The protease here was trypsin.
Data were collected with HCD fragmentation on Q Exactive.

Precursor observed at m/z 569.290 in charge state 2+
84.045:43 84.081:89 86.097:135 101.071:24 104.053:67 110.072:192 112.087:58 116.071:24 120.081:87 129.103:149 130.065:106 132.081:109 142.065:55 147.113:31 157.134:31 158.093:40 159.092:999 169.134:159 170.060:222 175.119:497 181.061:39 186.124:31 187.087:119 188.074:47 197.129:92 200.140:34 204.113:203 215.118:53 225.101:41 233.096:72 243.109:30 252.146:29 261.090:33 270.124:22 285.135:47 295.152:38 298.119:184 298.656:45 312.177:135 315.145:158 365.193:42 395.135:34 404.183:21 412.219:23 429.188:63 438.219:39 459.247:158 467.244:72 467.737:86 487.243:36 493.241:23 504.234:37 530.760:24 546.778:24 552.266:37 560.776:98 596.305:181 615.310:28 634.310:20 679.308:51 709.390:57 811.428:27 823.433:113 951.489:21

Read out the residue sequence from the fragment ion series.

The precursor appears at m/z 569.290 with charge 2+; its neutral mass is 1136.565 Da.

The y-ion series, read from the C-terminus, with a start of 19.018 (water plus a proton):
y1 175.119: +156.101 = R
y2 312.177: +137.058 = H
y3 459.247: +147.070 = F
y4 596.305: +137.058 = H
y5 709.390: +113.085 = L/I
y6 823.433: +114.043 = N
y7 951.489: +128.056 = Q
MH+ - last y ion: 186.08 = W

Take a proton (1.007) as the start and read the b series from the N-terminus:
b2 315.145: +314.138 = tentatively Q + W, order unknown
b3 429.188: +114.043 = N

Matched peptide: WQNIHFHR. Calculated mass: 1136.563 Da. Caveat: nothing in these steps tells L from I.

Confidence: confident, 99%
Identified fragments: imm(W) = 159.092; y1+ = 175.119; imm(H) = 110.072; b2-NH3+ = 298.119; y4+ = 596.305; y3+ = 459.247; b2+ = 315.145; y2+ = 312.177; imm(L/I) = 86.097; y6+ = 823.433; precursor-NH3++ = 560.776; imm(F) = 120.081; y7-NH3++ = 467.737; b3+ = 429.188; imm(R-NH3) = 112.087; y5+ = 709.390; internal-HF = 285.135; y4++ = 298.656; imm(Q-NH3) = 84.045; internal-NIH = 365.193; y1-NH3+ = 158.093; y2-NH3+ = 295.152; internal-QN = 243.109; imm(Q) = 101.071; y6++ = 412.219; y7+ = 951.489